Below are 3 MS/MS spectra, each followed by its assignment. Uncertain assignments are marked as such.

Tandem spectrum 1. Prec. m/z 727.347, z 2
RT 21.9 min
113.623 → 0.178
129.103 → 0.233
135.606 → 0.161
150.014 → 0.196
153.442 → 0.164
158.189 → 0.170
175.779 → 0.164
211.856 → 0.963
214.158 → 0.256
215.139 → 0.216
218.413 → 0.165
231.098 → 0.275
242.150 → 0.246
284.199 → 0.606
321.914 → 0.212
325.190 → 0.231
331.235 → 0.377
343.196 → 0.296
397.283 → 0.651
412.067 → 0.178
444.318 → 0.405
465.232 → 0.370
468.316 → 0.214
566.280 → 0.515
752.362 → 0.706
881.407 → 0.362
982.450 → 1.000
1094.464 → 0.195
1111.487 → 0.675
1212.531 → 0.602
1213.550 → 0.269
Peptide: AGITETEWTSGSSK - 0.99
Mods: none; Monoisotopic mass: 1452.6733 Da
Peak annotations:
- y1-H2O, 129.103
- a3, 214.158
- internal IT, 215.139
- internal TE, 231.098
- b3, 242.150
- b4-H2O, 325.190
- b4, 343.196
- y5, 465.232
- y6, 566.280
- y7, 752.362
- y8, 881.407
- y9, 982.450
- y10-NH3, 1094.464
- y10, 1111.487
- y11, 1212.531

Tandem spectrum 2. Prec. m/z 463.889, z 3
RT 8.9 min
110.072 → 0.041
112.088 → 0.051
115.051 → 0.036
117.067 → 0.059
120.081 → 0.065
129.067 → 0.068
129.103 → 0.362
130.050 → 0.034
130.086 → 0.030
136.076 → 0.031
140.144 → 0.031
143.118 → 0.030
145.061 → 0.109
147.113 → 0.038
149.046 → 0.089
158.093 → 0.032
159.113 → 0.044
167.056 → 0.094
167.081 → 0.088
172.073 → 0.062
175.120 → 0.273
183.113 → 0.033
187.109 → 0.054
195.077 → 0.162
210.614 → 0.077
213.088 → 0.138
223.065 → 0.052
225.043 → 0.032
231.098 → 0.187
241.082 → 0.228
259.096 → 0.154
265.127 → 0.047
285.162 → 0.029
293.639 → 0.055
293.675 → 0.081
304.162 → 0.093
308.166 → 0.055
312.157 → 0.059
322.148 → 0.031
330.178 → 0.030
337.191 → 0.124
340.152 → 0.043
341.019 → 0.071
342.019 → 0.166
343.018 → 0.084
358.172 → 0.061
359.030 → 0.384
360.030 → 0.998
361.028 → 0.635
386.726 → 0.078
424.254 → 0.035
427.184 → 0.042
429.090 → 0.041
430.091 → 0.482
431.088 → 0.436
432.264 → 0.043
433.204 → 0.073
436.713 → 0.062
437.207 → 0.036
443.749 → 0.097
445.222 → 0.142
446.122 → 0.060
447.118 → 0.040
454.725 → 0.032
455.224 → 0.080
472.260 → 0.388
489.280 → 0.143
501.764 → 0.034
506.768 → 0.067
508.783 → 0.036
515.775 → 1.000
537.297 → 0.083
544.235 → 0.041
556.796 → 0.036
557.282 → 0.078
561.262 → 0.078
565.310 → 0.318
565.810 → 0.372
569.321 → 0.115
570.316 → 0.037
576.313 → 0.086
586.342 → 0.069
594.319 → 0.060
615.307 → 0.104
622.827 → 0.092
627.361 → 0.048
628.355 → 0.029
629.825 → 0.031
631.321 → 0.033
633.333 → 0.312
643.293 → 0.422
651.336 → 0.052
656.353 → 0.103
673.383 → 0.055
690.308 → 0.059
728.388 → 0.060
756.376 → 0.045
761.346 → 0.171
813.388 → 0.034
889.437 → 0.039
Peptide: EEEIKAEQEER - 0.90
Mods: none; Monoisotopic mass: 1388.6420 Da
Peak annotations:
- Imm-R-NH3, 112.088
- y1-NH3, 158.093
- y1, 175.120
- a2, 231.098
- b2-H2O, 241.082
- b2, 259.096
- y2, 304.162
- y3, 433.204
- y7-NH3++, 436.713
- y7++, 445.222
- y8++, 501.764
- y4-NH3, 544.235
- y9-H2O++, 557.282
- y4, 561.262
- y5, 690.308
- y6, 761.346
- y7, 889.437

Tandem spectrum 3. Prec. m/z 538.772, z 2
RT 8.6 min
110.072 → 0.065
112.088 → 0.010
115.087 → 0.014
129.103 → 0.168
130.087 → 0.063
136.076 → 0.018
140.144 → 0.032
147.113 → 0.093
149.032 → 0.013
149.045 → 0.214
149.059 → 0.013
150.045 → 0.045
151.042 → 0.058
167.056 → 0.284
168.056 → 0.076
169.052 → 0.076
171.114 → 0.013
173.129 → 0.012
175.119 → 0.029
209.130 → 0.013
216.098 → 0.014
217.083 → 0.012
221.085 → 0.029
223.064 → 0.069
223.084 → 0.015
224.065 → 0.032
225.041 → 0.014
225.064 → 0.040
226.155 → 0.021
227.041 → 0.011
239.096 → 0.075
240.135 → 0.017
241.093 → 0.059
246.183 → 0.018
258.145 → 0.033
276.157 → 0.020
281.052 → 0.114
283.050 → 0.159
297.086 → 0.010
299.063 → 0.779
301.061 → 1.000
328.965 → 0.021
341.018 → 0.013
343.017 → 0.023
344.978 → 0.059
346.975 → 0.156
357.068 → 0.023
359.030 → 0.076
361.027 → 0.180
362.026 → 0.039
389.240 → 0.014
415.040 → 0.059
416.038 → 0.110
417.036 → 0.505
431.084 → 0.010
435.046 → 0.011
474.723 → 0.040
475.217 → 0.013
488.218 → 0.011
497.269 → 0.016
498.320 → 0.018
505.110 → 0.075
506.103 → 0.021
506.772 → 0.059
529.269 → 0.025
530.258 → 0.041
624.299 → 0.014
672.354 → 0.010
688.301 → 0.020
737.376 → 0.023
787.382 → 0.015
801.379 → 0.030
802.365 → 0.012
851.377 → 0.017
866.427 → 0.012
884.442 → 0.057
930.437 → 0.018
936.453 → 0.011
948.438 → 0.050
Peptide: KPDM(ox)AEIEK - 0.75; else another sequence or form - 0.25
Peak annotations:
- y1-H2O, 129.103
- y1-NH3, 130.087
- y1, 147.113
- b2-NH3, 209.130
- b2, 226.155
- y2-H2O, 258.145
- y2, 276.157
- y3, 389.240
- y8++, 474.723
- b4, 488.218
- prec-CH4SO++, 506.772
- prec-NH3++, 530.258
- b6-CH4SO, 624.299
- y6-CH4SO, 672.354
- b6, 688.301
- y7-CH4SO, 787.382
- b7, 801.379
- y7, 851.377
- b8-CH4SO, 866.427
- y8-CH4SO, 884.442
- b8, 930.437
- y8, 948.438

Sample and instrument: Species of origin: Homo sapiens. Cleaved with trypsin. Mass spectrometer: Orbitrap Fusion Lumos.